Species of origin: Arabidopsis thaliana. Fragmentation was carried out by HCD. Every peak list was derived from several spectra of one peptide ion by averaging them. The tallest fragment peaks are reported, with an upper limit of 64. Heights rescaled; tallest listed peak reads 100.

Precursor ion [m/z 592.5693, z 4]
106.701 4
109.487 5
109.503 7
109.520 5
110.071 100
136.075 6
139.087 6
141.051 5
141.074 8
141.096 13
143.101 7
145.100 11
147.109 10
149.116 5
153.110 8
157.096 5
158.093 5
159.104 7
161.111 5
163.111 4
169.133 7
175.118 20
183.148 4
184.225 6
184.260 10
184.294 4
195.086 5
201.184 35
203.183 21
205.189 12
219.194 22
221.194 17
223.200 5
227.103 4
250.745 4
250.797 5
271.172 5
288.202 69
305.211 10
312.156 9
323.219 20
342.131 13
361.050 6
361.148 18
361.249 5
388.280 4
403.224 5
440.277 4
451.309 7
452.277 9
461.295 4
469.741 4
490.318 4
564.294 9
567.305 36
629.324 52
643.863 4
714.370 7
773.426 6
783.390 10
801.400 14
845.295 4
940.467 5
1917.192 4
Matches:
1) (itraq8)-FDFSHGK(itraq8)PVDPEDLR (prob. 99%)
Calculated monoisotopic mass: 2366.2480 Da
Intensity explained: 51%
From protein: Alanine--tRNA ligase (ALATS, P36428)
Protein's organism: Arabidopsis thaliana
Explained peaks:
mz,ion
175.12,y1
288.20,y2
403.22,y3
629.32,y5
940.47,y8
452.28,b1
567.31,b2
714.37,b3
801.40,b4
469.74,b5(2+)
158.09,y1-NH3
271.17,y2-NH3
783.39,b4-H2O
195.09,int HG
227.10,int PE
312.16,int PVD
342.13,int DPE
490.32,int GK(itraq8)
110.07,imm. H
305.21,whole tag